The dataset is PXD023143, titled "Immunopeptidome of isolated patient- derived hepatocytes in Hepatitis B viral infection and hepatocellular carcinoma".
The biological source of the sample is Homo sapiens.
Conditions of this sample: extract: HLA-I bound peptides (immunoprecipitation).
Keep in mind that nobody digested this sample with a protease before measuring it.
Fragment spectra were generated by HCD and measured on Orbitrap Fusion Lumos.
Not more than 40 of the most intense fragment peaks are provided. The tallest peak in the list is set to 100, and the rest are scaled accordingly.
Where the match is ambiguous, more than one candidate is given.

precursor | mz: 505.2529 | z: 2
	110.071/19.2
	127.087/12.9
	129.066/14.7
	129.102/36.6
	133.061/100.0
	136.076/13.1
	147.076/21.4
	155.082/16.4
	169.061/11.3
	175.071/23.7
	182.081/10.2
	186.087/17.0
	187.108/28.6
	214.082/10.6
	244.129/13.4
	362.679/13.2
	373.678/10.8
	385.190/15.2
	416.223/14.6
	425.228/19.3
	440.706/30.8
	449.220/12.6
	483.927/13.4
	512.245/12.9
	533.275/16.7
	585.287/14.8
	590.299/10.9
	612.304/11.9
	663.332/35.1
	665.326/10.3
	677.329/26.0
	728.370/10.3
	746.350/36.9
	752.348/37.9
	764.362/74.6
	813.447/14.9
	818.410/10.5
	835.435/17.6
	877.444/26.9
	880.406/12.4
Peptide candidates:
  SSGLKGM[+15.9949]SLN, almost certain
PTMs: oxidation on M7
Elemental formula: C40H72N12O16S
Theoretical neutral mass: 1008.4910 Da
Error: +0.2 ppm
Matched intensity: 45%
Backbone bonds with an ion: 5 of 9
Source protein: ATP synthase F(1) complex subunit alpha, mitochondrial (ATP5F1A, P25705)
Position in protein: 99-108
Organism: Homo sapiens
Residues the ladder does not order: G3-L4, K5-M7
Marked peaks: y1 = 133.061, a2 = 147.076, b2 = 175.071, b3-H2O = 214.082, b8-H2O^2+ = 373.678, y6 = 665.326, b7 = 677.329, b8-H2O = 746.350, b8 = 764.362, b9-CH4SO = 813.447, y8-NH3 = 818.410, y8 = 835.435, b9 = 877.444